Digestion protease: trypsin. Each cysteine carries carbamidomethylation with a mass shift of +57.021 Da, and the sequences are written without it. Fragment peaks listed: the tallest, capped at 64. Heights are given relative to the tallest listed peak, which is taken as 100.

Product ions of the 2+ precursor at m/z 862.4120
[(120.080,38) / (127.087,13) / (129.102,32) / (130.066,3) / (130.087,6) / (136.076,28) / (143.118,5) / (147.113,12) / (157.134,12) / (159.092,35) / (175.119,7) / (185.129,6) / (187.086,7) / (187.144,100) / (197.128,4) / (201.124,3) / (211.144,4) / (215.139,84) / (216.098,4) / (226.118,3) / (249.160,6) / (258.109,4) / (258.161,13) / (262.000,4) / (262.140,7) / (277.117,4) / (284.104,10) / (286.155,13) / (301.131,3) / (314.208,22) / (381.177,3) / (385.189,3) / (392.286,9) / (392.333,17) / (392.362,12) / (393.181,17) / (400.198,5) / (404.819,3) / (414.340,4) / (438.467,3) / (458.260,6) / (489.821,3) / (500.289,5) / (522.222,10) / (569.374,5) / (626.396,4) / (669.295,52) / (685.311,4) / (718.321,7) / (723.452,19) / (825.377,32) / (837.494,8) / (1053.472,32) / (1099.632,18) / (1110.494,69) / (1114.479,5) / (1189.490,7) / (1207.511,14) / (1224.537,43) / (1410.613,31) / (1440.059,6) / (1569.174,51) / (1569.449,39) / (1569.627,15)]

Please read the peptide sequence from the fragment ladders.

Precursor m/z = 862.4120, charge = 2+, neutral mass = 1722.809 Da.

y-ion ladder, read starting at the C-terminus, from H2O plus a proton (19.018):
y1 147.113: +128.095 = K
y2 262.140: +115.027 = D
y3 393.181: +131.041 = M
y4 522.222: +129.041 = E
y5 669.295: +147.073 = F
y(n) 825.377: +156.082 = a gap that may be R, or G + V (this step gives no order)
y(n) 1053.472: +228.095 = a gap that may be D + L/I, or E + V, or M + P, or N + N (this step gives no order)
y(n) 1110.494: +57.022 = G
y(n) 1224.537: +114.043 = N
y(n) 1410.613: +186.076 = W
Last y ion to MH+: 313.20 = residues not identified by this step

b ions in order from the N-terminus, measured from a proton (1.007):
b2 215.139: +214.132 = a gap that may be L/I + T (this step gives no order)
b3 314.208: +99.069 = V
b4 500.289: +186.081 = W

That gives [214.132]VWNG[228.095][156.082]FEMDK; these steps do not settle the rest.

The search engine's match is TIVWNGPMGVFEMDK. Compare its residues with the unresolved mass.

214.132 = TI (calculated 214.132)
228.095 = PM (calculated 228.093)
156.082 = GV (calculated 156.090)
The peptide's calculated mass is 1722.811 Da.

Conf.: confident, 99%
Interpreted peaks: {"147.11": "y1+", "262.14": "y2+", "393.18": "y3+", "522.22": "y4+", "669.30": "y5+", "825.38": "y7+", "1053.47": "y9+", "1110.49": "y10+", "1224.54": "y11+", "1410.61": "y12+", "215.14": "b2+", "314.21": "b3+", "500.29": "b4+", "129.10": "y1-H2O+", "130.09": "y1-NH3+", "1207.51": "y11-NH3+", "197.13": "b2-H2O+", "187.14": "a2+", "258.16": "int(VW-CO)", "277.12": "int(FE)", "286.16": "int(VW)", "301.13": "int(WN)", "385.19": "int(PMGV)", "400.20": "int(VWN)", "120.08": "immonium F", "159.09": "immonium W"}